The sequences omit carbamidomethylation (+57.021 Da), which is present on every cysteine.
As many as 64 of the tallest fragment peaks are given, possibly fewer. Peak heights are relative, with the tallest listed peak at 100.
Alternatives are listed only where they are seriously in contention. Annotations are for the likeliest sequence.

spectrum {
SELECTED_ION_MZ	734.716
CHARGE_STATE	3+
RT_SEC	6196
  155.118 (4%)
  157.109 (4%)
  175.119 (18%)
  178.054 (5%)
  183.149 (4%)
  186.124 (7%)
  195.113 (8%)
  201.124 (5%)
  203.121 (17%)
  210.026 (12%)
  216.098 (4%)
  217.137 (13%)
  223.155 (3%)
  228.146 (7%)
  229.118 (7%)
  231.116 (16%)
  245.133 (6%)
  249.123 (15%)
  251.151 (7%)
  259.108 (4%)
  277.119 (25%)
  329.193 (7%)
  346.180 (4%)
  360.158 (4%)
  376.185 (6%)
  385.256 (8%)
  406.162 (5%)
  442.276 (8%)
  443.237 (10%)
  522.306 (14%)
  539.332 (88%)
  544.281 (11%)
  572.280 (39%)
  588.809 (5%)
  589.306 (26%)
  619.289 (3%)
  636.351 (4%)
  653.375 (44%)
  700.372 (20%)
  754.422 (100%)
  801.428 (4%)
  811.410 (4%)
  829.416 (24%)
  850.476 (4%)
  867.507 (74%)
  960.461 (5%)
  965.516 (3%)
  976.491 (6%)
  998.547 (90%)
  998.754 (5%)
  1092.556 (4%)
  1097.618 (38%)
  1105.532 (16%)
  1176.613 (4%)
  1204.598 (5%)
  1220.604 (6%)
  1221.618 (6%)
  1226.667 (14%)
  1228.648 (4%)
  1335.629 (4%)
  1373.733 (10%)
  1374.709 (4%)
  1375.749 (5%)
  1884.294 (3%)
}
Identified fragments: y1 +R at 175.119, y3 +PL at 385.256, y4 +G at 442.276, y5 +P at 539.332, y6 +N at 653.375, y7 +T at 754.422, y8 +I at 867.507, y9 +M at 998.547, y10 +V at 1097.618, y11 +E at 1226.667, y12 +F at 1373.733, b2 +RA at 228.146, b3 +T at 329.193, b4 +N at 443.237, b5 +E at 572.280, b6 +K at 700.372, b7 +E at 829.416, b8 +F at 976.491, b9 +E at 1105.532, b10 +V at 1204.598, b11 +M at 1335.629, y1-H2O at 157.109, y5-NH3 at 522.306, y6-NH3 at 636.351, y8-NH3 at 850.476, b7-H2O at 811.410, a5 at 544.281, a7 at 801.428, internal EV-CO at 201.124, internal VM-CO at 203.121, internal TN at 216.098, internal MI-CO at 217.137, internal EV at 229.118, internal VM at 231.116, internal MI at 245.133, internal EF-CO at 249.123, internal EF-H2O at 259.108, internal EF at 277.119, internal MIT at 346.180, internal EVM at 360.158, internal FEV at 376.185, internal EFE at 406.162
Match: RATNEKEFEVMITNPGPLR (99%)
Bond coverage: 16 of 18
From protein: Mitochondrial RNA binding complex 1 subunit (LtaPh_3327400, A0A640KWS6)
Location: 157-175
Measured neutral mass: 2201.126 Da
Order not shown by the fragments: R1-A2, P17-L18

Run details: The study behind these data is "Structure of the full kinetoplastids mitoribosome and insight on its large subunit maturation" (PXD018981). Species in the dataset: Leishmania tarentolae and Trypanosoma cruzi cruzi. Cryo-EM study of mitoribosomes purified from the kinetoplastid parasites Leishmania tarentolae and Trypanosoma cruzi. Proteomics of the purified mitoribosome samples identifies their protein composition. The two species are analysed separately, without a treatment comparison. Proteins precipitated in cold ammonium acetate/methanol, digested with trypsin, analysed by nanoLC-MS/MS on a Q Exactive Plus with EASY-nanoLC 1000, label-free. Peptides were produced with trypsin as the protease. Fragmentation was carried out by HCD.